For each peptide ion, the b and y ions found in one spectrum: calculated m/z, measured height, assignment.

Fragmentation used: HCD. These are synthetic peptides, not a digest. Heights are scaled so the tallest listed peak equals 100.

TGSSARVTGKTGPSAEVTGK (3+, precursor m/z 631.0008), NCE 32
[147.113, 21] y1 / [159.076, 36] b2 / [204.134, 43] y2 / [246.108, 7] b3 / [305.182, 36] y3
[394.711, 57] y8++ / [404.250, 14] y4 / [473.259, 14] b10++ / [473.746, 14] y10++ / [523.783, 64] b11++
[533.293, 7] y5 / [552.294, 36] b12++ / [604.330, 14] y6 / [659.347, 14] b7 / [691.362, 21] y7
[744.376, 36] b16++ / [760.395, 29] b8 / [779.931, 21] y16++ / [788.415, 64] y8 / [793.910, 21] b17++
[817.416, 21] b9 / [823.447, 14] y17++ / [844.434, 21] b18++ / [845.436, 100] y9 / [866.963, 29] y18++
[872.945, 21] b19++ / [895.474, 29] y19++ / [945.511, 64] b10 / [946.484, 86] y10 / [1103.580, 14] b12

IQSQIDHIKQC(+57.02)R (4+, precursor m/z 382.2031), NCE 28
[175.119, 10] y1 / [242.150, 12] b2 / [281.154, 6] y6+++ / [296.155, 11] y4++ / [329.182, 2] b3
[335.150, 9] y2 / [352.697, 13] y5++ / [357.191, 2] y8+++ / [399.877, 2] y9+++ / [421.227, 72] y6++
[428.887, 8] y10+++ / [457.241, 3] b4 / [463.208, 31] y3 / [471.574, 2] y11+++ / [478.740, 76] y7++
[535.282, 98] y8++ / [591.303, 100] y4 / [599.311, 13] y9++ / [642.828, 21] y10++ / [704.387, 27] y5
[841.446, 5] y6 / [956.473, 4] y7

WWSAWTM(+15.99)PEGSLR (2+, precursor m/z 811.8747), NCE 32
[175.119, 12] y1 / [288.203, 2] y2 / [373.166, 41] b2 / [375.235, 2] y3 / [403.197, 1] y7++
[432.257, 21] y4 / [460.198, 15] b3 / [531.235, 6] b4 / [546.761, 4] y9++ / [561.299, 2] y5
[658.352, 100] y6 / [717.314, 3] b5 / [805.387, 29] y7 / [818.362, 1] b6 / [906.435, 58] y8
[1092.514, 37] y9 / [1163.551, 22] y10 / [1250.583, 76] y11 / [1436.663, 5] y12

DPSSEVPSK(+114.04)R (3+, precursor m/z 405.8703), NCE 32
[175.119, 10] y1 / [213.087, 10] b2 / [300.119, 11] b3 / [301.174, 38] y4++ / [387.151, 4] b4
[417.257, 6] y2 / [504.289, 35] y3 / [516.194, 19] b5 / [601.342, 100] y4 / [615.262, 4] b6
[700.410, 3] y5 / [829.453, 1] y6

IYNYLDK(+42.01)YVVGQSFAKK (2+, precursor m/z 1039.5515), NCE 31
[147.113, 11] y1 / [277.155, 42] b2 / [391.198, 100] b3 / [554.261, 16] b4 / [580.345, 39] y5
[762.925, 12] y13++ / [765.425, 99] y7 / [864.494, 76] y8 / [901.478, 14] y15++ / [963.562, 73] y9
[1115.541, 15] b8 / [1126.625, 63] y10 / [1296.731, 48] y11 / [1411.758, 94] y12 / [1524.842, 46] y13

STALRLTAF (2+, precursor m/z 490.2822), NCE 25
[166.086, 73] y1 / [189.087, 36] b2 / [237.123, 27] y2 / [260.124, 5] b3 / [338.171, 3] y3
[396.242, 4] y7++ / [446.766, 4] y8++ / [529.309, 5] b5 / [607.356, 21] y5 / [642.393, 9] b6
[720.440, 30] y6 / [743.441, 38] b7 / [791.477, 100] y7 / [814.478, 54] b8